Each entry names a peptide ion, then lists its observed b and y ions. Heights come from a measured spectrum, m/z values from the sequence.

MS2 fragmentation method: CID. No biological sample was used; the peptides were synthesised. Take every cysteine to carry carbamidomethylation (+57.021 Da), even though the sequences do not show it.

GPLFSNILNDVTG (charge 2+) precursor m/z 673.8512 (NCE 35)
268.166; 3 "b3",
276.155; 3 "y3",
391.182; 9 "y4",
415.234; 12 "b4",
502.266; 16 "b5",
505.225; 24 "y5",
616.309; 12 "b6",
618.309; 57 "y6",
729.393; 40 "b7",
731.393; 14 "y7",
842.477; 33 "b8",
845.436; 7 "y8",
932.468; 21 "y9",
956.520; 29 "b9",
1071.547; 17 "b10",
1079.537; 3 "y10",
1170.615; 100 "b11"

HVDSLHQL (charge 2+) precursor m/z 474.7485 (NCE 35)
220.100; 1 "b4++",
237.135; 20 "b2",
260.160; 8 "y2",
345.172; 12 "b6++",
352.162; 4 "b3",
397.219; 6 "y3",
409.201; 100 "b7++",
439.194; 1 "b4",
552.278; 5 "b5",
597.336; 4 "y5",
689.337; 32 "b6",
712.362; 33 "y6",
811.431; 8 "y7",
817.395; 1 "b7"

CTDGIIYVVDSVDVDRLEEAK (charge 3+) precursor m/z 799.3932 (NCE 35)
262.086; 2 "b2",
347.193; 1 "y3",
373.214; 3 "y6++",
377.113; 4 "b3",
434.134; 4 "b4",
476.235; 1 "y4",
480.261; 3 "y8++",
537.775; 2 "y9++",
547.218; 6 "b5",
587.309; 2 "y10++",
589.319; 1 "y5",
630.825; 7 "y11++",
660.302; 7 "b6",
688.339; 4 "y12++",
737.873; 11 "y13++",
745.420; 4 "y6",
787.407; 34 "y14++",
823.365; 2 "b7",
860.447; 3 "y7",
868.939; 56 "y15++",
904.430; 1 "b16++",
922.434; 2 "b8",
925.481; 100 "y16++",
959.516; 2 "y8",
982.023; 12 "y17++",
1010.534; 33 "y18++",
1021.502; 2 "b9",
1025.494; 3 "b18++",
1068.047; 69 "y19++",
1074.543; 1 "y9",
1090.015; 2 "b19++",
1118.571; 7 "y20++",
1125.533; 2 "b20++",
1136.529; 1 "b10",
1260.643; 2 "y11"

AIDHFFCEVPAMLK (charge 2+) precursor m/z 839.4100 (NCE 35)
260.197; 4 "y2",
300.155; 9 "b3",
391.237; 7 "y3",
394.223; 4 "y7++",
437.214; 11 "b4",
446.195; 4 "b7++",
462.274; 7 "y4",
510.716; 7 "b8++",
547.772; 7 "y9++",
559.327; 87 "y5",
560.250; 15 "b9++",
584.283; 37 "b5",
608.776; 9 "b10++",
621.307; 33 "y10++",
644.295; 11 "b11++",
658.396; 33 "y6",
689.836; 59 "y11++",
709.815; 7 "b12++",
731.351; 24 "b6",
747.349; 50 "y12++",
766.357; 15 "b13++",
787.438; 24 "y7",
803.891; 35 "y13++",
891.382; 9 "b7",
947.469; 24 "y8",
1020.424; 41 "b8",
1094.537; 78 "y9",
1119.493; 100 "b9",
1216.546; 7 "b10",
1241.606; 74 "y10",
1287.583; 11 "b11",
1378.665; 7 "y11",
1418.623; 13 "b12",
1493.692; 4 "y12",
1531.707; 24 "b13"

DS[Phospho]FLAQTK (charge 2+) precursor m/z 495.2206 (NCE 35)
248.160; 5 "y2",
283.033; 2 "b2",
354.208; 1 "y6++",
376.219; 6 "y3",
430.101; 3 "b3",
437.707; 15 "y7++",
447.256; 100 "y4",
543.185; 6 "b4",
560.340; 8 "y5",
614.222; 2 "b5",
707.409; 4 "y6",
742.281; 2 "b6",
843.328; 1 "b7"

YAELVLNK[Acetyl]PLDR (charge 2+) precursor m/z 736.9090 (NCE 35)
235.108; 2 "b2",
290.146; 2 "y2",
364.150; 5 "b3",
403.230; 1 "y3",
449.261; 3 "y7++",
477.234; 12 "b4",
487.271; 1 "b8++",
500.283; 100 "y4",
555.338; 1 "y9++",
576.303; 31 "b5",
619.859; 9 "y10++",
670.388; 28 "y5",
689.387; 26 "b6",
784.431; 43 "y6",
803.430; 9 "b7",
897.515; 70 "y7",
973.535; 52 "b8",
996.584; 20 "y8",
1109.668; 7 "y9",
1183.672; 5 "b10",
1238.710; 1 "y10",
1298.699; 4 "b11"

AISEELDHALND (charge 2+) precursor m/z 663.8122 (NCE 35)
248.088; 33 "y2",
272.160; 2 "b3",
361.172; 6 "y3",
399.193; 4 "y7++",
401.203; 2 "b4",
432.209; 2 "y4",
448.211; 2 "b8++",
483.730; 6 "b9++",
530.246; 7 "b5",
540.272; 33 "b10++",
569.268; 5 "y5",
571.752; 13 "y10++",
597.293; 74 "b11++",
628.294; 2 "y11++",
643.330; 9 "b6",
684.295; 6 "y6",
758.357; 4 "b7",
797.379; 8 "y7",
895.416; 10 "b8",
926.421; 4 "y8",
966.453; 25 "b9",
1055.464; 2 "y9",
1079.537; 100 "b10",
1142.496; 13 "y10"

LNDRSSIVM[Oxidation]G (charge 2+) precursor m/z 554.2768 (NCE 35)
223.075; 37 "y2",
228.134; 2 "b2",
322.143; 36 "y3",
343.161; 2 "b3",
435.227; 4 "y4",
443.243; 4 "b8++",
497.735; 2 "y9++",
499.262; 13 "b4",
516.761; 100 "b9++",
522.259; 36 "y5",
586.294; 2 "b5",
609.291; 2 "y6",
673.326; 9 "b6",
786.410; 45 "b7",
880.419; 6 "y8",
885.479; 81 "b8"

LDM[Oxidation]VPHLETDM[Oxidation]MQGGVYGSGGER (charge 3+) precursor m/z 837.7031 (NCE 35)
361.183; 4 "y3",
376.154; 9 "b3",
418.204; 7 "y4",
475.222; 15 "b4",
476.234; 4 "b8++",
505.237; 13 "y5",
533.749; 7 "y11++",
562.258; 54 "y6",
572.275; 7 "b5",
584.271; 2 "b10++",
599.269; 9 "y12++",
657.789; 13 "b11++",
672.787; 7 "y13++",
709.334; 11 "b6",
723.309; 17 "b12++",
725.321; 100 "y7",
730.301; 22 "y14++",
780.825; 15 "y15++",
787.338; 65 "b13++",
815.849; 26 "b14++",
822.418; 11 "b7",
824.390; 15 "y8",
844.360; 7 "b15++",
845.346; 4 "y16++",
881.411; 30 "y9",
893.894; 78 "b16++",
901.888; 4 "y17++",
938.433; 98 "y10",
951.460; 11 "b8",
970.417; 11 "y18++",
975.426; 48 "b17++",
1003.936; 7 "b18++",
1018.944; 24 "y19++",
1047.453; 24 "b19++",
1052.508; 2 "b9",
1066.491; 24 "y11",
1068.478; 15 "y20++",
1075.963; 4 "b20++",
1104.474; 4 "b21++",
1141.996; 9 "y21++",
1167.535; 9 "b10",
1168.995; 9 "b22++",
1197.532; 7 "y12",
1199.509; 7 "y22++",
1314.570; 9 "b11",
1445.611; 7 "b12"